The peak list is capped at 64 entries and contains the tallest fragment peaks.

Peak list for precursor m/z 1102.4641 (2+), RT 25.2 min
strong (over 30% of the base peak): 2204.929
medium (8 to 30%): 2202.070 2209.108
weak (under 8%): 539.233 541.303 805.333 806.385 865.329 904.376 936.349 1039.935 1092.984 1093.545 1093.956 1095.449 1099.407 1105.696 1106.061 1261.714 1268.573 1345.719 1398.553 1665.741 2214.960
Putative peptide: MHSMNGFMYGNQPGLTMC[+57.0215]K
Confidence: 60%
Measured neutral mass: 2202.914 Da
Peak annotations: 539.233 is y4; 806.385 is y7; 936.349 is b8; 1093.956 is parent-NH3++; 1099.407 is b9; 1268.573 is y11; 1398.553 is b12

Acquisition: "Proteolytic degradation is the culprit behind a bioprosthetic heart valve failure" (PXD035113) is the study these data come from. This sample is of Homo sapiens origin. Proteolysis: trypsin. Instrument: maXis.